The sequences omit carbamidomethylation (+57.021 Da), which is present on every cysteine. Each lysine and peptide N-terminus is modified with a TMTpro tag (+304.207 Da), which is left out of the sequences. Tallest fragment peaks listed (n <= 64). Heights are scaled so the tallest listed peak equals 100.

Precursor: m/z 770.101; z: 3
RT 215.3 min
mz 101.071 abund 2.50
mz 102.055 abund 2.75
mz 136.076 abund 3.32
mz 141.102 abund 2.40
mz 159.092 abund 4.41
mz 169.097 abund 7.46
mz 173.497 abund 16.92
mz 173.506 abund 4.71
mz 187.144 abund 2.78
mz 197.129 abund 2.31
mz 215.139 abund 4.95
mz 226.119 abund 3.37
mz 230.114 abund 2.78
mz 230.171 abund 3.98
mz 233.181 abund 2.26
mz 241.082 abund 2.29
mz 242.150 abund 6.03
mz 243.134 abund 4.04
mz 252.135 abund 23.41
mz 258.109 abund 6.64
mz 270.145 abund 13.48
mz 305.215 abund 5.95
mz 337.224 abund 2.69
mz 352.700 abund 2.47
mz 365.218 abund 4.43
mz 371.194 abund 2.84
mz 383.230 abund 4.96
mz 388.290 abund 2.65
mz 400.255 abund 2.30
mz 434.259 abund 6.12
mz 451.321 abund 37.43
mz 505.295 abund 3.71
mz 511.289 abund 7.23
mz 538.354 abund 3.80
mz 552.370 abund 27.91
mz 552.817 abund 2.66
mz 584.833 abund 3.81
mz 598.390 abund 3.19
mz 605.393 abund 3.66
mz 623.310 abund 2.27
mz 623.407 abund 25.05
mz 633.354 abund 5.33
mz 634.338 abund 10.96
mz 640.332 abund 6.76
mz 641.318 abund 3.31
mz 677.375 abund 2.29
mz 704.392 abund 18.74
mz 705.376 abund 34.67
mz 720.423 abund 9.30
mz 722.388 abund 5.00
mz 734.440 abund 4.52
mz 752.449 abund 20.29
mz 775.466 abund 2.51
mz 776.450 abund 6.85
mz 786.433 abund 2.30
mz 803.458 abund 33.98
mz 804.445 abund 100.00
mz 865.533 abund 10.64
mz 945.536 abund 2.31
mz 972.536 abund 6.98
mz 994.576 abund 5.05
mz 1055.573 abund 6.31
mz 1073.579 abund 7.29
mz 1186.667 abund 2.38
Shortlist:
  EAQ[+0.9840]AVPATLQELEATK | good
Mods: deamidation on Q3 | Formula: C89[13C]14H172N20[15N]4O34 | Theoretical neutral mass: 2307.2819 Da | Explained intensity: 75% | Cleavages seen: 14 of 15 | Taxon: Mus musculus | Order not fixed by the main ion series: P6-A7
Fragment ions:
mz 101.071 abund 2.50 imm Q
mz 102.055 abund 2.75 imm E
mz 136.076 abund 3.32 unassigned
mz 141.102 abund 2.40 int. PA-28
mz 159.092 abund 4.41 unassigned
mz 169.097 abund 7.46 int. PA
mz 173.497 abund 16.92 unassigned
mz 173.506 abund 4.71 unassigned
mz 187.144 abund 2.78 int. TL-28
mz 197.129 abund 2.31 int. VP
mz 215.139 abund 4.95 int. TL
mz 226.119 abund 3.37 unassigned
mz 230.114 abund 2.78 int. QE-28
mz 230.171 abund 3.98 unassigned
mz 233.181 abund 2.26 unassigned
mz 241.082 abund 2.29 unassigned
mz 242.150 abund 6.03 int. LQ
mz 243.134 abund 4.04 int. EL
mz 252.135 abund 23.41 int. PAT-18
mz 258.109 abund 6.64 int. QE
mz 270.145 abund 13.48 int. PAT
mz 305.215 abund 5.95 whole tag
mz 337.224 abund 2.69 unassigned
mz 352.700 abund 2.47 unassigned
mz 365.218 abund 4.43 unassigned
mz 371.194 abund 2.84 int. LQE
mz 383.230 abund 4.96 int. PATL
mz 388.290 abund 2.65 unassigned
mz 400.255 abund 2.30 unassigned
mz 434.259 abund 6.12 b1
mz 451.321 abund 37.43 y1
mz 505.295 abund 3.71 b2
mz 511.289 abund 7.23 int. PATLQ
mz 538.354 abund 3.80 unassigned
mz 552.370 abund 27.91 y2
mz 552.817 abund 2.66 y7-18^2+
mz 584.833 abund 3.81 unassigned
mz 598.390 abund 3.19 unassigned
mz 605.393 abund 3.66 y3-18
mz 623.310 abund 2.27 unassigned
mz 623.407 abund 25.05 y3
mz 633.354 abund 5.33 unassigned
mz 634.338 abund 10.96 b3
mz 640.332 abund 6.76 int. PATLQE
mz 641.318 abund 3.31 unassigned
mz 677.375 abund 2.29 a4
mz 704.392 abund 18.74 unassigned
mz 705.376 abund 34.67 b4
mz 720.423 abund 9.30 unassigned
mz 722.388 abund 5.00 unassigned
mz 734.440 abund 4.52 y4-18
mz 752.449 abund 20.29 y4
mz 775.466 abund 2.51 unassigned
mz 776.450 abund 6.85 a5
mz 786.433 abund 2.30 b5-18
mz 803.458 abund 33.98 unassigned
mz 804.445 abund 100.00 b5
mz 865.533 abund 10.64 y5
mz 945.536 abund 2.31 unassigned
mz 972.536 abund 6.98 b7
mz 994.576 abund 5.05 y6
mz 1055.573 abund 6.31 b8-18
mz 1073.579 abund 7.29 b8
mz 1186.667 abund 2.38 b9

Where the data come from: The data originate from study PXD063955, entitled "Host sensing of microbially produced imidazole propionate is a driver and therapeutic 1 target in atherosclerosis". The sample was obtained from Mus musculus. The sample was digested using trypsin. MS2 spectra: HCD, acquired on Orbitrap Fusion.